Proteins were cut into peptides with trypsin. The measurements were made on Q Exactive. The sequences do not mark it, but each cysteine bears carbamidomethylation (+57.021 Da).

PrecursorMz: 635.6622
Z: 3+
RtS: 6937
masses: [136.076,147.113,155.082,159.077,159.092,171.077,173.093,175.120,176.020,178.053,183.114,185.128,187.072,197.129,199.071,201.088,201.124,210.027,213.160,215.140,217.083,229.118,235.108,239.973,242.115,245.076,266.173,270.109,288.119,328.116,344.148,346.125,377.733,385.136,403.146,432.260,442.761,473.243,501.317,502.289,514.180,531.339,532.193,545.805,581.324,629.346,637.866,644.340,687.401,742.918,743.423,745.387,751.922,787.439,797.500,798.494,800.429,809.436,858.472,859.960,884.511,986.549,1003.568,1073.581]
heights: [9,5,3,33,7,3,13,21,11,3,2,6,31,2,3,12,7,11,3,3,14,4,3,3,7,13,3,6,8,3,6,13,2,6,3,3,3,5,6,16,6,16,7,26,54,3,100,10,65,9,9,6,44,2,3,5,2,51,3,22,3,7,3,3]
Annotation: y1 (175.120), y4 (531.339), y4^2 (266.173), y8 (1003.568), y8^2 (502.289), y9^2 (545.805), y10^2 (581.324), y11^2 (637.866), y12^2 (687.401), y13^2 (751.922), y14^2 (809.436), y15^2 (859.960), b2 (187.072), b3 (288.119), b4 (403.146), b5 (532.193), y8-NH3 (986.549), y9-NH3 (1073.581), y13-H2O^2 (742.918), y14-H2O^2 (800.429), b3-H2O (270.109), b4-H2O (385.136), b5-H2O (514.180), a2 (159.077), internal AT-H2O (155.082), internal AT (173.093), internal SL-H2O (183.114), internal IA (185.128), internal TD-H2O (199.071), internal SL (201.124), internal VI (213.160), internal TD (217.083), internal EV (229.118), internal DE (245.076), internal TDE-H2O (328.116), internal DEV (344.148), internal TDE (346.125), internal PFID (473.243), y13-H2O^2 13C (743.423)
First choice: DATDEVIASPFIDSLRR [very strong]
Formula: C82H133N23O29 | Calculated mass: 1903.9640 Da | Explained intensity: 84% | Backbone bonds with an ion: 10 of 16 | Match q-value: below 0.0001 | Precursor neutral mass: 1903.965 Da | Order not shown by the fragments: D1-A2, P10-D13, S14-R16